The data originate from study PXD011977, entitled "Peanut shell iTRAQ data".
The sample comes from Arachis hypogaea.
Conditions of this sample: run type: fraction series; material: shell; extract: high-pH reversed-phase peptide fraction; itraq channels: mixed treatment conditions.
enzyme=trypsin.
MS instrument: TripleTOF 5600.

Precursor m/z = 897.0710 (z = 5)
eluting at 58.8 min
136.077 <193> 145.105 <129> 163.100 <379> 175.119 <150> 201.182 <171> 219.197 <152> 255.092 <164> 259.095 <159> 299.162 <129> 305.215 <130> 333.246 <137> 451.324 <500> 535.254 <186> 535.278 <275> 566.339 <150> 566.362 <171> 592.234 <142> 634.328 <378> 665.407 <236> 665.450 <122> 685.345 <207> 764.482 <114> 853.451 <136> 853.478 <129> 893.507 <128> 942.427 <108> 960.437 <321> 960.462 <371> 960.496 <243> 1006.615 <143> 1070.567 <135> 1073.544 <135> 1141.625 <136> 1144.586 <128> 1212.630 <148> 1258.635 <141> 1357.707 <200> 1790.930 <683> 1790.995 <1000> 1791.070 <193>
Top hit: [iTRAQ8plex]-N[Deamidated]DVPDGGLANVAATVMNLHGFVAPSDYETTLIEVVDK[iTRAQ8plex]
ID confidence: fairly confident
Modified residues: an iTRAQ 8-plex tag on the N-terminus, deamidation on N1 and an iTRAQ 8-plex tag on K37
Chemical formula: C184[13C]14H314N48[15N]2O65S
Calculated mass: 4480.2933 Da
Share of listed intensity explained: 35%
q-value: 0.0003
Neutral mass: 4480.319 Da
Residues whose order the peaks leave open: N1-V3, P4-G7, A12-L18, H19-L31
Fragment matches: 451.324: y1 | 634.328: b3 | 960.462: b7 | 665.407: y3 | 1357.707: b11 | 136.077: immonium Y | 566.339: y2 | 1212.630: y19^2 | 1006.615: y6 | 1258.635: b10 | 1073.544: b8 | 305.215: whole tag | 1144.586: b9 | 893.507: y5 | 764.482: y4